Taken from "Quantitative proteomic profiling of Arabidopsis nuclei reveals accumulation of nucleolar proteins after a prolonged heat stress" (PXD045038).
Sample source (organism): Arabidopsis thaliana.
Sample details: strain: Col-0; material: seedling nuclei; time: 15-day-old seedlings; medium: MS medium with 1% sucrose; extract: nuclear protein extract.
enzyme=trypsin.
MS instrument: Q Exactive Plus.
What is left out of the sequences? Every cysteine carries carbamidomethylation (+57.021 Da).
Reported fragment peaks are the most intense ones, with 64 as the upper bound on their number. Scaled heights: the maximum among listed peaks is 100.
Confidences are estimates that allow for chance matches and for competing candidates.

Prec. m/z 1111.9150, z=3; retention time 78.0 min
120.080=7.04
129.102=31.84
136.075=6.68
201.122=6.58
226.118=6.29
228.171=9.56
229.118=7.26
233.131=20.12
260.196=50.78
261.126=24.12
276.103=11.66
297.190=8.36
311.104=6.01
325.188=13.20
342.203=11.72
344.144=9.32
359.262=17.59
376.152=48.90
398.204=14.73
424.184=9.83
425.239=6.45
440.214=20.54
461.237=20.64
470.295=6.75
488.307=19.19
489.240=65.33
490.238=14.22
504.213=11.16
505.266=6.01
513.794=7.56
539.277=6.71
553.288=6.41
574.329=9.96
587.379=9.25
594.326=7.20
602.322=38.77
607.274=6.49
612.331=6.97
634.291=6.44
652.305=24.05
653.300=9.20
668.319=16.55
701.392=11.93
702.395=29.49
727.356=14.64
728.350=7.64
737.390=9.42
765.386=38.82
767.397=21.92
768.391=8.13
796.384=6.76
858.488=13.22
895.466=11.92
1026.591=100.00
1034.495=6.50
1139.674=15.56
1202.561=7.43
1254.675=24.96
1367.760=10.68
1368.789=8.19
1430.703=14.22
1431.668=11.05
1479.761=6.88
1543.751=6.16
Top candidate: M[+15.9949]IDILYPTAQTIDSLM[+15.9949]QLDLPAGVDVEVKL
ID confidence: very high, 99%
Molecular formula: C148H245N33O49S2
Monoisotopic mass: 3332.7135 Da
Share of listed intensity explained: 68%
Precursor neutral mass: 3332.723 Da
Stretches of unproven order: M1-I2, P7-Q17, P21-A22, G23-V24, K29-L30
Fragment ions:
| m/z | ion |
|---|---|
| 1026.591 | y10 |
| 489.240 | b4 |
| 260.196 | y2 |
| 376.152 | b3 |
| 765.386 | b6 |
| 602.322 | b5 |
| 702.395 | y6 |
| 1254.675 | y12 |
| 261.126 | b2 |
| 440.214 | int(PAGVD) |
| 233.131 | a2 |
| 488.307 | y4 |
| 359.262 | y3 |
| 1139.674 | y11 |
| 398.204 | int(PTAQ) |
| 858.488 | y8 |
| 325.188 | int(PAGV) |
| 342.203 | int(IDI) |
| 504.213 | int(M[+15.9949]QLD) |
| 1367.760 | y13 |
| 574.329 | a5 |
| 228.171 | int(VK) |
| 737.390 | a6 |
| 344.144 | int(DVE) |
| 587.379 | y5 |
| 513.794 | y10^2+ |
| 229.118 | int(ID) |
| 612.331 | int(PTAQTI) |
| 470.295 | y4-H2O |
| 539.277 | int(PAGVDV) |
| 136.075 | imm Y |
| 201.122 | int(SL) |
| 425.239 | b4-CH4SO |
| 226.118 | int(PAG) |
| 505.266 | int(DILY) |